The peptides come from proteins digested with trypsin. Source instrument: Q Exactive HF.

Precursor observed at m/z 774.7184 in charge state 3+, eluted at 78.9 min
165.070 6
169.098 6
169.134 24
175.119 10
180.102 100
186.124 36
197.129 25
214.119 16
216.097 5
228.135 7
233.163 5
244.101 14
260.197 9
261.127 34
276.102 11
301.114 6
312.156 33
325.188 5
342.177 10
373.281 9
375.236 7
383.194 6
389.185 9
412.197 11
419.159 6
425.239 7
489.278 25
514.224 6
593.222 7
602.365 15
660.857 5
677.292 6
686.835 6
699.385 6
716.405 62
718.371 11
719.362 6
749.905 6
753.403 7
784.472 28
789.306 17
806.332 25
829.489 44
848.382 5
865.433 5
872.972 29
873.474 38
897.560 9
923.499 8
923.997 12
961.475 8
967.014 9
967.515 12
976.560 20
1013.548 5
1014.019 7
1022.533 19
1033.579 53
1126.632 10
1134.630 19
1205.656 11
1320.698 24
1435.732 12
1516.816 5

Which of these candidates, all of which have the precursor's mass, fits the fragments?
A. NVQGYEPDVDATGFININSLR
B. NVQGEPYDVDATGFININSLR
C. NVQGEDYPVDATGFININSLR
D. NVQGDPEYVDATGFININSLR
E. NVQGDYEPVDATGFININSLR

E - NVQGDYEPVDATGFININSLR.

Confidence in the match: 0.99
Peak annotations:
169.134	internal-PV-CO
175.119	y1
186.124	a2
197.129	internal-PV
214.119	b2
228.135	internal-VQ
301.114	internal-QGD
312.156	internal-PVD
342.177	b3
375.236	y3
383.194	internal-PVDA
489.278	y4
514.224	b5
602.365	y5
660.857	y12^2+
677.292	b6
699.385	y6-NH3
716.405	y6
749.905	y14-H2O^2+
789.306	b7-NH3
806.332	b7
829.489	y7
976.560	y8
1033.579	y9
1134.630	y10
1205.656	y11
1320.698	y12
1516.816	y14